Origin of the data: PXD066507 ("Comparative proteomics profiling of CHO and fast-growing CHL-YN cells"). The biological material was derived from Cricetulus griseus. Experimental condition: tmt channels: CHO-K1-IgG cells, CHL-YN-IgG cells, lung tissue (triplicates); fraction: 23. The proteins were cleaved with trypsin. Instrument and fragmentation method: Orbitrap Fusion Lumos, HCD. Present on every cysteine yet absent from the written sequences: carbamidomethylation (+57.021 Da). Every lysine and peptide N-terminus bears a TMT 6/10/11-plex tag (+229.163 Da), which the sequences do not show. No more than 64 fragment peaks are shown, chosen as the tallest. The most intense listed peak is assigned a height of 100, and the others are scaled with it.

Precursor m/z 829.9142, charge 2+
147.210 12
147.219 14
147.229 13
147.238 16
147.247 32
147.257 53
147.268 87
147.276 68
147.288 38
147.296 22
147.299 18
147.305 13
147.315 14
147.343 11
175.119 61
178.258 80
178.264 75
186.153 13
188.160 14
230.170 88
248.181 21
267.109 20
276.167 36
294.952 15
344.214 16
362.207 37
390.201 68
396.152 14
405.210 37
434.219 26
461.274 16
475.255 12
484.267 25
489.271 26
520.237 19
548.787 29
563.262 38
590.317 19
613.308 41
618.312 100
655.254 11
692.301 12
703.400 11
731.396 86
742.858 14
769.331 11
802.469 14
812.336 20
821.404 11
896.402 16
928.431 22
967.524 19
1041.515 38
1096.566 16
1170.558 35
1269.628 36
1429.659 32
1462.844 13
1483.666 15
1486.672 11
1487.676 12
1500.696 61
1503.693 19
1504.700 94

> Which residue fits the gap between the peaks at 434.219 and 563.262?
Taking the difference yields 129.043, in agreement with glutamate (E), residue mass 129.043.

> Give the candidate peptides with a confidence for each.
  CVELVHEEMQR (0.99)

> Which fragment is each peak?
b3 618.312 | whole tag 230.170 | b4 731.396 | b1 390.201 | y1 175.119 | b8²⁺ 613.308 | y4 563.262 | y8 1041.515 | a1 362.207 | y10 1269.628 | y9 1170.558 | b7²⁺ 548.787 | y3 434.219 | b2 489.271 | b6²⁺ 484.267 | y7 928.431 | internal HE 267.109 | y6-NH3 812.336 | a3 590.317 | b6 967.524 | b7 1096.566 | a2 461.274 | internal HEE 396.152 | b10²⁺ 742.858 | y5 692.301 | a4 703.400 | prec-NH3²⁺ 821.404

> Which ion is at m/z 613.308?
m/z 613.308 = b8²⁺; the first 8 residues (CVELVHEE), charge 2+.